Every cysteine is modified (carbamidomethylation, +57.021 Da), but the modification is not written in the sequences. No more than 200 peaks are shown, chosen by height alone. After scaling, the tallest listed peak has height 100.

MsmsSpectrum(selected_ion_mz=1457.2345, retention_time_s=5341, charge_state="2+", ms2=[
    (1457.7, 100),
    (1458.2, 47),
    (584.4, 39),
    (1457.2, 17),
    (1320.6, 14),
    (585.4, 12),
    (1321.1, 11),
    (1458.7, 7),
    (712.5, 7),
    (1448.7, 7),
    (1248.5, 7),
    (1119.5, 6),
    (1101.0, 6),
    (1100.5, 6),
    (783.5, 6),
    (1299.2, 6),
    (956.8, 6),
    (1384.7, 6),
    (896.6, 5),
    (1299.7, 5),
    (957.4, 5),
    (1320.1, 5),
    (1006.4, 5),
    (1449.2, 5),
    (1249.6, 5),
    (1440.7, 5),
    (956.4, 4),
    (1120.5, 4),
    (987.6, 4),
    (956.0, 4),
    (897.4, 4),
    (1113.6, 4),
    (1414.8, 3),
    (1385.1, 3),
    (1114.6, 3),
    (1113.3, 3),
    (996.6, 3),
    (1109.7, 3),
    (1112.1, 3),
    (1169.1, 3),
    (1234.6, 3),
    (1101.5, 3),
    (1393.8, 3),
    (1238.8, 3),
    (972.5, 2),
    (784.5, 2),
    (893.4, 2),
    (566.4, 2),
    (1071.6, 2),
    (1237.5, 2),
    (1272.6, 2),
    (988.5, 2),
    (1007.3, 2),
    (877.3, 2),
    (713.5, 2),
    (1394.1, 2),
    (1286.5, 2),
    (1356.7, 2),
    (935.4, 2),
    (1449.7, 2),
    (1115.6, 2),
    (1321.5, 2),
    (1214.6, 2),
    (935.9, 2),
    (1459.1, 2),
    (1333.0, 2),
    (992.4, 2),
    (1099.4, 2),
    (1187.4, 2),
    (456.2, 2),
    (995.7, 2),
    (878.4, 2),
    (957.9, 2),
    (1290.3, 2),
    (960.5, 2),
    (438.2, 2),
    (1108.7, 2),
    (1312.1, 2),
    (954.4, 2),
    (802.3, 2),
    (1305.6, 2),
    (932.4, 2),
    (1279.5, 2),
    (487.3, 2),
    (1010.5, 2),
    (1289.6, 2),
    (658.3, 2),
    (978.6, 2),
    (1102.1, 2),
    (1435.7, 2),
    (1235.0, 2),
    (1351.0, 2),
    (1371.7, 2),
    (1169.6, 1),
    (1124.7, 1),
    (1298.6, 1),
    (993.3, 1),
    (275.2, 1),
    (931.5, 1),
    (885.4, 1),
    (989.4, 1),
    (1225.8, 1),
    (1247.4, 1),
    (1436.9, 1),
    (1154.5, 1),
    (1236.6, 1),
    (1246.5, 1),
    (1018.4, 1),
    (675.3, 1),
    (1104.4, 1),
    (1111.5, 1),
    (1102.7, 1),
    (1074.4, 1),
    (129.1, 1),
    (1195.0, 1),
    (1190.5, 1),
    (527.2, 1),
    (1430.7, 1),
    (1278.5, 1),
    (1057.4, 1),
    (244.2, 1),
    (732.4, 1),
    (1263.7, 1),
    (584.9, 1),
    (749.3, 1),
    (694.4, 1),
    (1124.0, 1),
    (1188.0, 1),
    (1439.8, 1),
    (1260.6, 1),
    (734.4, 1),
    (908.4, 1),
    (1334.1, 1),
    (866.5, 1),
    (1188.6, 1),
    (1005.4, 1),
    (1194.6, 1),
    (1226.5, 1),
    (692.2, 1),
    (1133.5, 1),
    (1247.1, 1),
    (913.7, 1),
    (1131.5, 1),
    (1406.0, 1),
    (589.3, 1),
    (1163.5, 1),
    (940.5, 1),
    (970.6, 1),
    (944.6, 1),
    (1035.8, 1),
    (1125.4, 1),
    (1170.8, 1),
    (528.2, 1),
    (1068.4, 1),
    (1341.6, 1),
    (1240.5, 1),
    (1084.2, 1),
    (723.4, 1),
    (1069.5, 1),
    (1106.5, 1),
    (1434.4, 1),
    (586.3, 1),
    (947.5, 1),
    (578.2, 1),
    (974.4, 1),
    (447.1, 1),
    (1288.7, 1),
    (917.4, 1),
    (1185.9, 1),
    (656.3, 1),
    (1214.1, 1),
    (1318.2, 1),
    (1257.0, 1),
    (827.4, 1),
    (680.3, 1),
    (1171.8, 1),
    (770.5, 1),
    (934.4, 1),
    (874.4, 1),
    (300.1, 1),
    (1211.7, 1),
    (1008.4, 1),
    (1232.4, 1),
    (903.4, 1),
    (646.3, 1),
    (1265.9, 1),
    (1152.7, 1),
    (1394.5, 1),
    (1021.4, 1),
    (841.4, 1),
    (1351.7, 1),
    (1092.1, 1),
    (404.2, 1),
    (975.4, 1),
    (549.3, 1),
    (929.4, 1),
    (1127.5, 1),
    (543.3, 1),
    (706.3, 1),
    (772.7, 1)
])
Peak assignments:
m/z 584.4: y5
m/z 712.5: y6
m/z 1248.5: b11
m/z 1119.5: b10
m/z 783.5: y7
m/z 1299.2: y23++
m/z 896.6: y8
m/z 1320.1: b24++
m/z 1006.4: b9
m/z 1249.6: b11 isotope
m/z 1120.5: b10 isotope
m/z 897.4: y8 isotope
m/z 784.5: y7 isotope
m/z 566.4: y5-H2O
m/z 1007.3: b9 isotope
m/z 877.3: b8
m/z 713.5: y6 isotope
m/z 995.7: y9
m/z 1108.7: y10
m/z 1305.6: b12
m/z 487.3: y4
m/z 275.2: y2
m/z 675.3: b6-NH3
m/z 749.3: b7
m/z 694.4: y6-H2O
m/z 692.2: b6
m/z 578.2: b5
m/z 447.1: b4
m/z 300.1: b3-H2O
Shortlist:
1. AMDEMNGKEIEGEEIEIVLAKPPDKK (confidence 99%)
Chemical formula: C125H209N31O44S2
Bonds covered: 18 of 25
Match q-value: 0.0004
Taxon: Homo sapiens
Precursor neutral mass: 2912.454 Da

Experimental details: The sample originates from Homo sapiens. Protease: trypsin. Spectra from Orbitrap Fusion Lumos, fragmentation method HCD. Fragment m/z values are accurate only to about 0.5.